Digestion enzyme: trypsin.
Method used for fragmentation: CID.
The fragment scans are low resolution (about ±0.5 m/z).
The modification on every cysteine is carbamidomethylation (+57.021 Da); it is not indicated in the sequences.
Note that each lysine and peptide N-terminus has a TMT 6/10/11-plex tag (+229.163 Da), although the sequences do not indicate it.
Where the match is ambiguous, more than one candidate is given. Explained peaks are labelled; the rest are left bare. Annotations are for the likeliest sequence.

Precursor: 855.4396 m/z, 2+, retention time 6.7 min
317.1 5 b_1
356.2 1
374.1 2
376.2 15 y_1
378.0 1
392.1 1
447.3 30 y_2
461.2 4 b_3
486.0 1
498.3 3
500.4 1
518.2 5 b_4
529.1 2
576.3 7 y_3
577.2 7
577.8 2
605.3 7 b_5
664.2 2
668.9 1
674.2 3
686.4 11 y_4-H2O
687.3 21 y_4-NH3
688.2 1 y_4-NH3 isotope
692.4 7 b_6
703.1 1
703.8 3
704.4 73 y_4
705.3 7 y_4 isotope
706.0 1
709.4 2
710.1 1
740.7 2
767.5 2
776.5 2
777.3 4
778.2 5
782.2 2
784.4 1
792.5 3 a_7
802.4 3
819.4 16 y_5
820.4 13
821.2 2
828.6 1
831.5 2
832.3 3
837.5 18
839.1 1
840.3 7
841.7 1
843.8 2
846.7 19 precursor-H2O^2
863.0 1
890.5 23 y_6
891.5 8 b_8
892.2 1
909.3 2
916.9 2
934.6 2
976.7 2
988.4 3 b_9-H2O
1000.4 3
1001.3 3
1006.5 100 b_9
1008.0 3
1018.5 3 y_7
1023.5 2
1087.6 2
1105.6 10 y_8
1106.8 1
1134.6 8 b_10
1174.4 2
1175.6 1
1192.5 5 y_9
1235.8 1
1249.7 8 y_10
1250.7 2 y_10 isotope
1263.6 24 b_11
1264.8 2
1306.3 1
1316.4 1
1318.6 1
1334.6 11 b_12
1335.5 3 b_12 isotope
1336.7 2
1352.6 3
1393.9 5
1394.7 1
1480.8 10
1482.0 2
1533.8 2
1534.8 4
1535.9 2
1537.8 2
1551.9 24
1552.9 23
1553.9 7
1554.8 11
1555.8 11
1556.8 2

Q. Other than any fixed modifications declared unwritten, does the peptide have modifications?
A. None.

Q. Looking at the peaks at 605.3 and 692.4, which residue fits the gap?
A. Delta = 87.1; match: serine (S) (residue mass 87.0).

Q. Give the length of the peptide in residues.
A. A total of 13 residues.

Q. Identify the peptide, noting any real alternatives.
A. SGSGSSQADQEAK - secure, 99%

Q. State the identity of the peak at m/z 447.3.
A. mz=447.3; ion=y_2; description=the last 2 residues (AK), charge 1+